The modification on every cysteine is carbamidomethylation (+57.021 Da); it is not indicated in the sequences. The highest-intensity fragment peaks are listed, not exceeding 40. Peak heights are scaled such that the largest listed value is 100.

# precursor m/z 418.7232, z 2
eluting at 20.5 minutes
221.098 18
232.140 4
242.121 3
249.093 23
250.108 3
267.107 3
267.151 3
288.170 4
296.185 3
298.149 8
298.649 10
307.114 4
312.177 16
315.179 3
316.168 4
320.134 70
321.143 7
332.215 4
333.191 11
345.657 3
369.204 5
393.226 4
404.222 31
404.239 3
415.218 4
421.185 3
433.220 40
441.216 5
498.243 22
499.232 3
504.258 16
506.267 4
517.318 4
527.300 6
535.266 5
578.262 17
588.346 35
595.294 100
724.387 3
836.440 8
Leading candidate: (-18.01)-EHALAWK
ID confidence: 40%
Observed mass: 835.432 Da
Assigned peaks:
249.093	b_2
315.179	y_2-H2O
316.168	y_2-NH3
320.134	b_3
333.191	y_2
393.226	int. HALA
404.222	y_3
433.220	b_4
504.258	b_5
517.318	y_4
588.346	y_5
836.440	prec

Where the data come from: The sample under study is from Caulobacter vibrioides NA1000. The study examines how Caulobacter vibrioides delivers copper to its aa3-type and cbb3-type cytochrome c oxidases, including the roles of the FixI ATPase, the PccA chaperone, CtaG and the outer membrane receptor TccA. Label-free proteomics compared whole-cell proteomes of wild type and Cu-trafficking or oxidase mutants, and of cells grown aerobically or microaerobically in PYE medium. Sample conditions: strain: NA1000; material: whole cells. The proteins had been digested by trypsin. Mass spectrometer: timsTOF Pro.